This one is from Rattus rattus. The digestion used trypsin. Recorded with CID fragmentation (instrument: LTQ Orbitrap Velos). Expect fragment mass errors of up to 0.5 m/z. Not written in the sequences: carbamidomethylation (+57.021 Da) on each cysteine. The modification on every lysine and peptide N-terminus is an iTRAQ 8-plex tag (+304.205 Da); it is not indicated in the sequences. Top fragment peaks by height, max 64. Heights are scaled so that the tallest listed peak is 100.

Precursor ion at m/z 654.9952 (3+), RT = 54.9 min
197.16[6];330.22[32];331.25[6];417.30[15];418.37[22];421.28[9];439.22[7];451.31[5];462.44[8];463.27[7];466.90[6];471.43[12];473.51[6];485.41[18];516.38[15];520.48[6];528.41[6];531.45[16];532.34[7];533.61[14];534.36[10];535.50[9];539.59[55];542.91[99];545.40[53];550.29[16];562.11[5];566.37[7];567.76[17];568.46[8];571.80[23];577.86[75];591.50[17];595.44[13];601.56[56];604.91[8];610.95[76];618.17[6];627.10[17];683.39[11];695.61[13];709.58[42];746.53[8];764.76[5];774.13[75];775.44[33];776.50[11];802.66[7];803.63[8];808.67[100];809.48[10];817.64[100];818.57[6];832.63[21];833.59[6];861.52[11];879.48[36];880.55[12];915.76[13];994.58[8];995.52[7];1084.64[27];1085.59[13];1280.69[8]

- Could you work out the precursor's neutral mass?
  Neutral mass = 3 × (m/z − 1.00728) = 1961.964 Da.

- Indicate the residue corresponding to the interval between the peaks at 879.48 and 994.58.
  With a residue mass of 115.03, aspartate (D) matches the gap of 115.10.

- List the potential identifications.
  * LLDEGHDPVHESPVD | very strong

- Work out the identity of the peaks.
  330.22 -> y3 | 417.30 -> y4 | 418.37 -> b1 | 485.41 -> b6²⁺ | 516.38 -> b11³⁺ or y14³⁺ | 528.41 -> y5-H2O | 531.45 -> b2 | 532.34 -> b2 M+1 | 542.91 -> b7²⁺ | 545.40 -> b12³⁺ | 566.37 -> y10²⁺ | 577.86 -> b13³⁺ | 591.50 -> b8²⁺ | 610.95 -> b14³⁺ | 683.39 -> y6 | 709.58 -> b10²⁺ | 774.13 -> b11²⁺ | 775.44 -> b4 | 776.50 -> b4 M+1 | 808.67 -> b12-H2O²⁺ | 817.64 -> b12²⁺ | 832.63 -> b5 | 833.59 -> b5 M+1 | 861.52 -> y8-H2O | 879.48 -> y8 | 880.55 -> y8 M+1 | 915.76 -> b14²⁺ | 994.58 -> y9 | 1084.64 -> b7 | 1085.59 -> b7 M+1 | 1280.69 -> b9

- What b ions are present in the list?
  b1, b2, b4, b5, b6, b7, b8, b9, b10, b11, b12, b13 and b14.

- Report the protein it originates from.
  Secretogranin-1 (Chgb, O35314, Rattus norvegicus), residues 435 to 449.

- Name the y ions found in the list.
  y3, y4, y6, y8, y9 and y10.

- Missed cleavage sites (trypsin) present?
  None.